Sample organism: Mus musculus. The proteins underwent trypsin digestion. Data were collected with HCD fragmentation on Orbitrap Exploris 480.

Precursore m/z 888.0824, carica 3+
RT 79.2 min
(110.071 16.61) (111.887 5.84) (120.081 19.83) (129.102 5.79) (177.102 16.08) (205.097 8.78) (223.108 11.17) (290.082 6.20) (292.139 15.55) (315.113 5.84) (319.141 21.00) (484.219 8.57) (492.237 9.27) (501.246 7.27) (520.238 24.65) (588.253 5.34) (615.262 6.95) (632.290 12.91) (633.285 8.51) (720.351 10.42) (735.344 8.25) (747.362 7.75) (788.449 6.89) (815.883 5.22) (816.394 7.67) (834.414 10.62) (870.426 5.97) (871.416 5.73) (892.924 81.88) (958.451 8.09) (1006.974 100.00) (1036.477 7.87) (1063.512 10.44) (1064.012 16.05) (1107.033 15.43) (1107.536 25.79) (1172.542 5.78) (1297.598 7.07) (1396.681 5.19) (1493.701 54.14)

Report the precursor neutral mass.
(m/z − 1.00728) × 3 = 2661.225 Da.

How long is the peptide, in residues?
24 residues in total.

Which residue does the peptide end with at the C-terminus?
R = arginine.

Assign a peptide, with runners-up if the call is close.
- GFNMSIPMPGHPVNFSDVTMEQAR (prob. 0.99)

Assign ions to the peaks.
imm H (110.07); imm F (120.08); a2 (177.10); b2 (205.10); internal PGH (292.14); b3 (319.14); b6-H2O (632.29); y6 (735.34); b7 (747.36); y14²⁺ (815.88); y7-H2O (816.39); y7 (834.41); y16²⁺ (892.92); y17²⁺ (958.45); y18²⁺ (1006.97); y9 (1036.48); y19²⁺ (1063.51); y19²⁺ isotope (1064.01); y20²⁺ (1107.03); y20²⁺ isotope (1107.54); y21²⁺ (1172.54); y11 (1297.60); y13 (1493.70)

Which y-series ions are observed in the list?
y6, y7, y9, y11, y13, y14, y16, y17, y18, y19, y20 and y21.

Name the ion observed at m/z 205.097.
At m/z 205.097: b2, corresponding to the first 2 residues (GF), charge 1+.

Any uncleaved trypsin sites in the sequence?
None present.